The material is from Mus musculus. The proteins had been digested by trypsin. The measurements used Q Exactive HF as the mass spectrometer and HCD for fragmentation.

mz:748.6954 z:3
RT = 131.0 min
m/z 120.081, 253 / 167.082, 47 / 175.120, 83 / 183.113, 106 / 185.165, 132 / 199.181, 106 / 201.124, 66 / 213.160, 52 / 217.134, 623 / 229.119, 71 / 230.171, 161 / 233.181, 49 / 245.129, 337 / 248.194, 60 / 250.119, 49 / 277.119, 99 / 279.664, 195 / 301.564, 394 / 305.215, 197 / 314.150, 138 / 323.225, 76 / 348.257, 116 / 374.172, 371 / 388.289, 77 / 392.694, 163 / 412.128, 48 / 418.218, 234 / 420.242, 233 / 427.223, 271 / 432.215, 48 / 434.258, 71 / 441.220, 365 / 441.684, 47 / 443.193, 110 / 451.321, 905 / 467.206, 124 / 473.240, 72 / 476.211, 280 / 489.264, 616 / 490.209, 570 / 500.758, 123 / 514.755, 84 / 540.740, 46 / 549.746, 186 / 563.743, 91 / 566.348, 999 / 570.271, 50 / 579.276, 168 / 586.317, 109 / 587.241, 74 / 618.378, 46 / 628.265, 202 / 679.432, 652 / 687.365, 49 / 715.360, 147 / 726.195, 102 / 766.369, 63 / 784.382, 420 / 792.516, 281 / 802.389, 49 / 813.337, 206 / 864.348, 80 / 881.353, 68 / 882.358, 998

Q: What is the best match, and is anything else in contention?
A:
* (+304.21)-DS(+79.97)PES(+79.97)PFEVIIDK(+304.21)	secure

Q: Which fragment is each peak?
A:
y1	451.321
y2	566.348
y3	679.432
y4	792.516
b1	420.242
b2	587.241
b4	813.337
b2-H3PO4	489.264
b3-H3PO4	586.317
b4-H3PO4	715.360
b5-H3PO4	882.358
int. VI-CO	185.165
int. EV-CO	201.124
int. VI	213.160
int. PF-CO	217.134
int. EV	229.119
int. PF	245.129
int. FE	277.119
int. PFE	374.172
int. S(+79.97)PF	412.128
int. PFEV	473.240
immonium F	120.081
tag ion	305.215

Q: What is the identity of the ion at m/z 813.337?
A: The m/z 813.337 peak is b4, meaning the first 4 residues (DSPE), charge 1+.

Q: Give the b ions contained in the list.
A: b1, b2 and b4.

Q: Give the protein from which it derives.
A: Reticulon-3 (Rtn3, Q9ES97), residues 229 to 241.